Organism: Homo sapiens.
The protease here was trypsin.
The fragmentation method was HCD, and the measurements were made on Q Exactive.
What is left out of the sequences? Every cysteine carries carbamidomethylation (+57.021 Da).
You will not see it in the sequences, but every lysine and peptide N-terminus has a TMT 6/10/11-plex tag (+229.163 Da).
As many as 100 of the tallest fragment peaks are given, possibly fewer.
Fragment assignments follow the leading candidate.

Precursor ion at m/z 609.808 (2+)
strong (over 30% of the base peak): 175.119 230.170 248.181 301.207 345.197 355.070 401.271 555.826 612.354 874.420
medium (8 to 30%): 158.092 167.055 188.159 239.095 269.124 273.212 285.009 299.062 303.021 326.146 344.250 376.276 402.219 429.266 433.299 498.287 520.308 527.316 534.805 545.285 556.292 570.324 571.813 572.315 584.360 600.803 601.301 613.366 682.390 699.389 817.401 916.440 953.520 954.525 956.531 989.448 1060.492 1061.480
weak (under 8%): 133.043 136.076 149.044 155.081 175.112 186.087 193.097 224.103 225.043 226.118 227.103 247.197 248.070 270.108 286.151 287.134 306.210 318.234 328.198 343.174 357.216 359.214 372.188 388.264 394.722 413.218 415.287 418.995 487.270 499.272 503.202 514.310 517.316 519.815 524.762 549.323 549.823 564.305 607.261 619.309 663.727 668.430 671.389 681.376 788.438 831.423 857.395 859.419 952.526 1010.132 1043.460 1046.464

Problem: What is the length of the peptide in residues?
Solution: It has 9 residues.

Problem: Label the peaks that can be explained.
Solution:
m/z 175.12: y1 +R
m/z 607.26: y5
m/z 817.40: y7 +PL
m/z 874.42: y8 +G
m/z 345.20: b1 +N[+0.9840]
m/z 402.22: b2 +G
m/z 499.27: b3 +P
m/z 612.35: b4 +L
m/z 699.39: b5 +S
m/z 859.42: b6 +C
m/z 916.44: b7 +G
m/z 158.09: y1-NH3
m/z 286.15: y2-NH3
m/z 343.17: y3-NH3
m/z 503.20: y4-NH3
m/z 857.40: y8-NH3
m/z 681.38: b5-H2O
m/z 584.36: a4
m/z 671.39: a5
m/z 831.42: a6
m/z 600.80: prec-H2O²⁺
m/z 601.30: prec-NH3²⁺
m/z 133.04: Imm-C(cam)
m/z 230.17: cleaved tag

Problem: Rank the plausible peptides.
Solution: N[+0.9840]GPLSCGQR 99%